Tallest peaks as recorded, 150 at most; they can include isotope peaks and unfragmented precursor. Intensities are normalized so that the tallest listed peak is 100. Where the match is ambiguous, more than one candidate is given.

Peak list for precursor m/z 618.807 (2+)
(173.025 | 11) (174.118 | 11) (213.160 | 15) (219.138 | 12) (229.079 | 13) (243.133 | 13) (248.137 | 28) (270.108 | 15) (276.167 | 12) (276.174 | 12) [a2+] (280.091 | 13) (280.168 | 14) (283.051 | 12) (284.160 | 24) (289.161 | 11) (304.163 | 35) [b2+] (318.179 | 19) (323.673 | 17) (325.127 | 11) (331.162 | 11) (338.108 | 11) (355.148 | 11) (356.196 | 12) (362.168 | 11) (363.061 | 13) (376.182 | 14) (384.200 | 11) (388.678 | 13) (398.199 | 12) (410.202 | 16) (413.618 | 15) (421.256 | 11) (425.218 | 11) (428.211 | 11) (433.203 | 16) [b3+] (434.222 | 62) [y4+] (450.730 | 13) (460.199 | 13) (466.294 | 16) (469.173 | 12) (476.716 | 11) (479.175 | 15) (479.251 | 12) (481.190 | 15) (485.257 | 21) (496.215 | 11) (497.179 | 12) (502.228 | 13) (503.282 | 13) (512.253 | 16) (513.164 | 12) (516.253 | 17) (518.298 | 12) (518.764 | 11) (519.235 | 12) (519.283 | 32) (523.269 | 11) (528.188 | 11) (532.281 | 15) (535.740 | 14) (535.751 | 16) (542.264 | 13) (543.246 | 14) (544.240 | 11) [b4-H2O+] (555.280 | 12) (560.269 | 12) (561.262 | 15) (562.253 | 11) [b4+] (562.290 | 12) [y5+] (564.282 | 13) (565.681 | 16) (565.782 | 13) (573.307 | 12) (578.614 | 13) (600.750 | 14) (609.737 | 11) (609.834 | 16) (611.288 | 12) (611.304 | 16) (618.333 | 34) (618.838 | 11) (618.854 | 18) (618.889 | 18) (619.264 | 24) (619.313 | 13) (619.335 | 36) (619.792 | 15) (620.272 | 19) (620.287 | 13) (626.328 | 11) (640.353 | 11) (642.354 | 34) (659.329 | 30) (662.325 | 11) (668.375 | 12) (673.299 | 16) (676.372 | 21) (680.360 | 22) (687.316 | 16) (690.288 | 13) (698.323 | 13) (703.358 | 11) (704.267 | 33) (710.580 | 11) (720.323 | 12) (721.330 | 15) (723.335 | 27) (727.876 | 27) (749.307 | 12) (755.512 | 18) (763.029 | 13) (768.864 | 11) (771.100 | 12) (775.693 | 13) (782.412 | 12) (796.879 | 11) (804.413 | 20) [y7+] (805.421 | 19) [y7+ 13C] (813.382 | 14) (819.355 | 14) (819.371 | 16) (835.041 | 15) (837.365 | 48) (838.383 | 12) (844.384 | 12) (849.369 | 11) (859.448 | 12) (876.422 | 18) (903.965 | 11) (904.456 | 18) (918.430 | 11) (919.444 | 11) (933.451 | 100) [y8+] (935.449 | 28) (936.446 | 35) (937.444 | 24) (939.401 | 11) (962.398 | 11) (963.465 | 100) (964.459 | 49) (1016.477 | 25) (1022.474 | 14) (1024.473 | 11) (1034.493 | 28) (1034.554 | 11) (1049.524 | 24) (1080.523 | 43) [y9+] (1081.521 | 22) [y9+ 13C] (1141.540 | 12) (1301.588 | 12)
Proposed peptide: [+57.0215]-VFEELQATDK
Confidence in the match: likely

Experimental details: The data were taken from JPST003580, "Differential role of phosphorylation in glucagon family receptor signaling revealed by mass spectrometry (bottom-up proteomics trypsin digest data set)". Material from Homo sapiens was analysed. The study asks which C-terminal tail residues of glucagon-family class B1 GPCRs (GCGR, GIPR, GLP-1R) become phosphorylated after agonist stimulation. In this bottom-up dataset, HEK293-derived cells transiently expressing FLAG-tagged GCGR or GIPR were stimulated for 10 min with 1 µM native peptide agonist or DMSO vehicle. In a further GCGR experiment, cells were treated with a biotinylated agonist or antagonist and the receptor was enriched on streptavidin. Receptors were immunoprecipitated or enriched and digested with trypsin for phosphopeptide quantification. Sample details: strain: FreeStyle 293-F; material: cells; treatment: biotinylated GCGR antagonist; dose: 1 µM; time: 10 min. Proteins were subjected to digestion with trypsin.